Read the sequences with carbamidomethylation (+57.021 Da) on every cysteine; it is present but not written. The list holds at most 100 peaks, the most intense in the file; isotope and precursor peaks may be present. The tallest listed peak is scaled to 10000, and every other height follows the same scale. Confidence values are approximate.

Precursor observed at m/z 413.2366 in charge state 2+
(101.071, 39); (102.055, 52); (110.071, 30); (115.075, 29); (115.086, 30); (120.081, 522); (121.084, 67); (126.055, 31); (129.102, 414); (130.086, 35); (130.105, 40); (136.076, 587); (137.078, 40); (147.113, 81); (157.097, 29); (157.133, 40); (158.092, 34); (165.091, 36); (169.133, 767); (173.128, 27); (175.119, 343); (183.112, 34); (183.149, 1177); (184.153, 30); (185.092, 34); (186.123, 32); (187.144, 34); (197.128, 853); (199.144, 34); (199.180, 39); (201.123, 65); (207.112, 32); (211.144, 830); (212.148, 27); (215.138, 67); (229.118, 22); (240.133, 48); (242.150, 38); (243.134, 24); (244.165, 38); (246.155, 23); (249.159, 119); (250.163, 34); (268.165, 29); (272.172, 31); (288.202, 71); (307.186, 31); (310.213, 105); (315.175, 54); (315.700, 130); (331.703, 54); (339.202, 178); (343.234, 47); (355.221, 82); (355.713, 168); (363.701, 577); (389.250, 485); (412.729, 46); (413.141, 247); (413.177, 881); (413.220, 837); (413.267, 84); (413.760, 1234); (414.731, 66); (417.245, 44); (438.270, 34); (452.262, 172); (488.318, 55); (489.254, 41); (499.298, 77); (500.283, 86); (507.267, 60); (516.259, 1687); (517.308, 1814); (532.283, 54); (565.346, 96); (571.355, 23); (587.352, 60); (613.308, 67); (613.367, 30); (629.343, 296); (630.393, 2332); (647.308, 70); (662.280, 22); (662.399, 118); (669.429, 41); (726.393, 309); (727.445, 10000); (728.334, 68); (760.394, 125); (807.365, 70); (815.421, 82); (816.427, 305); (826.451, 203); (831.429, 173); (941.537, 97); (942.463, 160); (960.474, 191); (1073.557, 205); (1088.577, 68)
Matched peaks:
516.259	y4
197.128	b2
169.133	a2
363.701	y6^2
389.250	b4-H2O
175.119	y1
726.393	y6
629.343	y5
452.262	y4-CH4SO
662.399	y6-CH4SO
310.213	b3
565.346	y5-CH4SO
587.352	b6-CH4SO
331.703	y6-CH4SO^2
315.175	y5^2
158.092	y1-NH3
272.172	y2
Top candidate: VPLPM(ox)PR
Confidence in the match: high, 98%
Modified residues: oxidation on M5; Elemental formula: C37H64N10O9S; Matched intensity: 19%; Backbone bonds with an ion: 5 of 6; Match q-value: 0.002; Neutral mass: 824.459 Da; Residues the ladder does not order: P4-M5

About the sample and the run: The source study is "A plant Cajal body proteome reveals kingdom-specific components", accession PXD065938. Biological source: Nicotiana benthamiana. Sample details: material: leaf nuclear fractions and isolated Cajal bodies; extract: fluorescence-activated sorted nuclei and particles, crosslink reversed; method: label-free, Orbitrap Exploris 480, top20 HCD; pooled peak list. The protease used was trypsin. Processing: isotope clusters collapsed and converted to charge 1; other peaks left as measured.